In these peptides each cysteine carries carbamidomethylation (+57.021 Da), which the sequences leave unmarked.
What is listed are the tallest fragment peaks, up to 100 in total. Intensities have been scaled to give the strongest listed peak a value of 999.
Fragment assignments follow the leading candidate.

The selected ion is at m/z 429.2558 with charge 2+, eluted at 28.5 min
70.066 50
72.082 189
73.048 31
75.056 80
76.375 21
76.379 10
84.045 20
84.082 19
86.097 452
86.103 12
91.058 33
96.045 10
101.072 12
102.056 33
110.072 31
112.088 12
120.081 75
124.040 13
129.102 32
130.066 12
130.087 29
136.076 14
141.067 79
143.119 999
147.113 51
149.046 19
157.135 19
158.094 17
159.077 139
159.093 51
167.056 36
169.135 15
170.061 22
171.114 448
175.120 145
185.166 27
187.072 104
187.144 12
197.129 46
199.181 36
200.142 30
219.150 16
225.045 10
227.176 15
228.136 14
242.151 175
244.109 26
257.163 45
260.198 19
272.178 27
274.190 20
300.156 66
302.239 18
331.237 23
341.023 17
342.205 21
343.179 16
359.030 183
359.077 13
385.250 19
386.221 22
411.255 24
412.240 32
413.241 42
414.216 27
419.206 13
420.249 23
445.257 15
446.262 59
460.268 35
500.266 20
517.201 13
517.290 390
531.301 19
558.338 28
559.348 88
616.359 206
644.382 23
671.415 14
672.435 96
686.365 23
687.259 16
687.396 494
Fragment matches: 84.045: imm. E-H2O | 86.097: imm. L/I | 102.056: imm. E | 112.088: imm. R-NH3 | 143.119: a2 | 158.094: y1-NH3 | 171.114: b2 | 175.120: y1 | 300.156: b3 | 342.205: b6^2+ | 420.249: p-H2O^2+ | 687.396: y5
Putative peptide: GLERRAR
Reliability: less likely, 25%
Could also be: LGQ(+0.98)LRGGR (less likely, 20%); GLERQVR (less likely, 15%)
More than one sequence is compatible with the scan.
Observed mass: 856.497 Da

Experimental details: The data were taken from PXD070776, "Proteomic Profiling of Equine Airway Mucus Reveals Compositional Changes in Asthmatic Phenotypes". The sample comes from Equus caballus. Sample details: material: airway mucus from bronchoalveolar lavage fluid; extract: Alcian Blue precipitated mucus pellet, FASP tryptic digest. enzyme=trypsin. Acquired on Q Exactive HF with HCD.